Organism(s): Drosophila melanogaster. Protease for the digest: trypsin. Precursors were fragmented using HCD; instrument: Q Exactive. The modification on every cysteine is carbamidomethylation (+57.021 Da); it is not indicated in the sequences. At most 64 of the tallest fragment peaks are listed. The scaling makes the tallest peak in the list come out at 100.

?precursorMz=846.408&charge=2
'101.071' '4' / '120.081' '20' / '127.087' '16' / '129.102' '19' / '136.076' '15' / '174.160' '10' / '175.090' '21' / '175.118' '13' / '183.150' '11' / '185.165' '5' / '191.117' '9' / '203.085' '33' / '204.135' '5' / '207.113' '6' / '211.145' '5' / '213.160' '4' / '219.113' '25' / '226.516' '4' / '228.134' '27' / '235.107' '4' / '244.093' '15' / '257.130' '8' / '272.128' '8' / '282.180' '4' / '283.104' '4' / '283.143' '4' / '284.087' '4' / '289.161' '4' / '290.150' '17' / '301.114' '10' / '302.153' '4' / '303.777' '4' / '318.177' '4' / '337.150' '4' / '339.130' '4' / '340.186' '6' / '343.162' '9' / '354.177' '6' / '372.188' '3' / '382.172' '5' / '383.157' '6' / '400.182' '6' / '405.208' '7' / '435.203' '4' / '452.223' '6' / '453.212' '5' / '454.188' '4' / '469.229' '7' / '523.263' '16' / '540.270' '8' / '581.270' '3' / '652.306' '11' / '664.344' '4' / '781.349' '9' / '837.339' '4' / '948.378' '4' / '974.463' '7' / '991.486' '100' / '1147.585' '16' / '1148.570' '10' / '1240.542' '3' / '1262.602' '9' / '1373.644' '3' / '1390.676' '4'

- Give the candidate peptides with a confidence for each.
  AMVQDGVPIEEAYNR - firm, 99%

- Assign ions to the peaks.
  * 175.118 = y1
* 289.161 = y2
* 452.223 = y3
* 523.263 = y4
* 652.306 = y5
* 781.349 = y6
* 991.486 = y8
* 1147.585 = y10
* 1262.602 = y11
* 203.085 = b2
* 302.153 = b3
* 435.203 = y3-NH3
* 974.463 = y8-NH3
* 1373.644 = y12-NH3
* 175.090 = a2
* 183.150 = int. PI-CO
* 207.113 = int. AY-CO
* 211.145 = int. PI
* 228.134 = int. VQ
* 235.107 = int. AY
* 244.093 = int. QD
* 301.114 = int. QDG
* 340.186 = int. PIE
* 343.162 = int. VQD
* 400.182 = int. VQDG
* 469.229 = int. PIEE
* 540.270 = int. PIEEA
* 101.071 = Q immonium
* 136.076 = Y immonium